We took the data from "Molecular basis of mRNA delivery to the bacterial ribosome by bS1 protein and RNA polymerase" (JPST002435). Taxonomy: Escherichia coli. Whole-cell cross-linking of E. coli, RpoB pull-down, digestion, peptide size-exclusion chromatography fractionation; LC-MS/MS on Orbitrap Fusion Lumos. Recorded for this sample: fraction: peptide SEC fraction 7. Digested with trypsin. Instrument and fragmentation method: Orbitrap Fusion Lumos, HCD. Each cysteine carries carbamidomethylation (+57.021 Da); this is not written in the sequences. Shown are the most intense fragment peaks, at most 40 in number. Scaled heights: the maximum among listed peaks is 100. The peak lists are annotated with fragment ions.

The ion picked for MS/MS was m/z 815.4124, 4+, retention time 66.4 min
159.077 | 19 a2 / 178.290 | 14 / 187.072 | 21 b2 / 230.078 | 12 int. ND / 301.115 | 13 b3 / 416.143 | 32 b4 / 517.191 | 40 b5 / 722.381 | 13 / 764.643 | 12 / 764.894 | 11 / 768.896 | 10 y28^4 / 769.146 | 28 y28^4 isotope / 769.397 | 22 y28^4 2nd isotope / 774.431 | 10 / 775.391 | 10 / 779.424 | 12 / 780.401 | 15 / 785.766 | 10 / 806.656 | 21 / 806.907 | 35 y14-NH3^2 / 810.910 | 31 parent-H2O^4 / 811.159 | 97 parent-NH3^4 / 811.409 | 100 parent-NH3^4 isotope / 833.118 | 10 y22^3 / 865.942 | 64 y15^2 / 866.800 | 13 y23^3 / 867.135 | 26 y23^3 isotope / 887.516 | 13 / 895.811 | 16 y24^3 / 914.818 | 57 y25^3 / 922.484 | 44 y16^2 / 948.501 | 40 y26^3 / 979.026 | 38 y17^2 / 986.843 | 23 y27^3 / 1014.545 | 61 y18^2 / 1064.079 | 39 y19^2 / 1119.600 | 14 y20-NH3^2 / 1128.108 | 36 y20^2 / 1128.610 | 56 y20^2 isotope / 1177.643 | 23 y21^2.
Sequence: DANDTGSTE[Methyl]VQVALLTAQINHLQGHFAEHK
Estimated probability: 35%
Competing matches: none
Precursor neutral mass: 3257.620 Da